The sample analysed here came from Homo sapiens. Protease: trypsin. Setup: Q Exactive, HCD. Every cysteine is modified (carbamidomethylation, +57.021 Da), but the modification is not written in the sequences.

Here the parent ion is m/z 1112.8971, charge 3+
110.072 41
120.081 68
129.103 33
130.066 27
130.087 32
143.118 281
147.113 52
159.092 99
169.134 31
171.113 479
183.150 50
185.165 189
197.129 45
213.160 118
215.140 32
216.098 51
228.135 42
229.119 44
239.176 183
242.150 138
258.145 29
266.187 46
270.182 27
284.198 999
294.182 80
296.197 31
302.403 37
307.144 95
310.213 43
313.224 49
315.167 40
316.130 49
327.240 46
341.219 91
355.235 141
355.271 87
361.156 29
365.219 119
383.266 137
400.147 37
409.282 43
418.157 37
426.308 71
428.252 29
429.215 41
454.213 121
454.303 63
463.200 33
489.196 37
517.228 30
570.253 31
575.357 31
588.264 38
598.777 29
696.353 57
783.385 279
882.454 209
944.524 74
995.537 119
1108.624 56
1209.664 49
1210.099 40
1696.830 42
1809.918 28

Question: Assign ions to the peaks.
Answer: y1 +K at 147.113, y2 +C at 307.144, y3 +F at 454.213, y4 +K(gg) at 696.353, y5 +S at 783.385, y6 +V at 882.454, y7 +I at 995.537, y8 +L at 1108.624, y9 +T at 1209.664, y13 at 1696.830, y14 +L at 1809.918, b2 +GI at 171.113, b3 +L at 284.198, b4 +V at 383.266, b5 +A at 454.303, y1-H2O at 129.103, y1-NH3 at 130.087, b3-H2O at 266.187, a2 at 143.118, a4 at 355.271, a5 at 426.308, LV-CO internal at 185.165, TL-H2O internal at 197.129, LV internal at 213.160, TL internal at 215.140, SGA internal at 216.098, GAV internal at 228.135, VE internal at 229.119, VAS internal at 258.145, SGAV internal at 315.167, WE internal at 316.130, ELW internal at 429.215, immonium F at 120.081, immonium W at 159.092

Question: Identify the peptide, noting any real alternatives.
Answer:
* GILVASDSGAVELWELDENETLIVSK(gg)FCK - 0.99